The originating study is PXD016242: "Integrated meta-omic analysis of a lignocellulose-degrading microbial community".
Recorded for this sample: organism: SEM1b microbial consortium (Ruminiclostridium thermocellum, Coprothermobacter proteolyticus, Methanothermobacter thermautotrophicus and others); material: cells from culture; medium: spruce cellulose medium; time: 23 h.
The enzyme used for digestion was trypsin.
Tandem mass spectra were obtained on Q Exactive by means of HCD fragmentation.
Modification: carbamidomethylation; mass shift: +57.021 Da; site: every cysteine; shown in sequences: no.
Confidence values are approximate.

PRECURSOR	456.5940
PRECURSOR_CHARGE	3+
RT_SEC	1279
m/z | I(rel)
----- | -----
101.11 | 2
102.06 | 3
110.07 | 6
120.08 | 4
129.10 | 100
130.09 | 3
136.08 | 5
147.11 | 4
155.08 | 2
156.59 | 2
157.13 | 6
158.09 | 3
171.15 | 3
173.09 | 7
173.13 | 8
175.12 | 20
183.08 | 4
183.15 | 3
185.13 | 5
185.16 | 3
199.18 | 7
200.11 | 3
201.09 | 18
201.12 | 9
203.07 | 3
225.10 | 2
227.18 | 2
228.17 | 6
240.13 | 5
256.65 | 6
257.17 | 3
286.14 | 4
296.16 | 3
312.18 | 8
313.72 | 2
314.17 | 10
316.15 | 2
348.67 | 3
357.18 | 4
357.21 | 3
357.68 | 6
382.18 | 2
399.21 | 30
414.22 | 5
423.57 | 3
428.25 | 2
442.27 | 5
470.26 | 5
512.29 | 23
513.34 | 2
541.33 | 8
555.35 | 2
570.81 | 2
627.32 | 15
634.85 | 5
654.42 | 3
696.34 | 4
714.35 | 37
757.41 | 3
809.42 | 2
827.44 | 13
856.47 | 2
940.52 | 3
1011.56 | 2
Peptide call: VKEALLSDLSHR (almost certain, 99%)
PTMs: none
Error: +2.4 ppm
Residues the ladder does not order: none
Fragment assignments:
| m/z | ion |
|---|---|
| 714.35 | y6 |
| 399.21 | y3 |
| 512.29 | y4 |
| 175.12 | y1 |
| 201.09 | int EA |
| 627.32 | y5 |
| 827.44 | y7 |
| 314.17 | int EAL |
| 201.12 | int LS |
| 312.18 | y2 |
| 173.13 | int LS-CO |
| 541.33 | b5 |
| 173.09 | int EA-CO |
| 199.18 | int LL-CO |
| 228.17 | b2 |
| 256.65 | y4 2+ |
| 357.68 | y6 2+ |
| 157.13 | int AL-CO |
| 110.07 | imm(H) |
| 442.27 | int KEAL |
| 185.13 | int AL |
| 634.85 | y11 2+ |
| 414.22 | y7 2+ |
| 696.34 | y6-H2O |
| 183.08 | int EA-H2O |
| 940.52 | y8 |
| 357.21 | b3 |
| 203.07 | int SD |
| 102.06 | imm(E) |
| 296.16 | int EAL-H2O |
| 348.67 | y6-H2O 2+ |
| 200.11 | y3 2+ |
| 423.57 | y11 3+ |
| 158.09 | y1-NH3 |
| 654.42 | b6 |
| 156.59 | y2 2+ |
| 225.10 | int SH |
| 316.15 | int LSD |
| 856.47 | b8 |
| 101.11 | imm(K) |
| 428.25 | b4 |
| 513.34 | a5 |
| 382.18 | y3-NH3 |
| 570.81 | y10 2+ |
| 809.42 | y7-H2O |
| 227.18 | int LL |
| 1011.56 | y9 |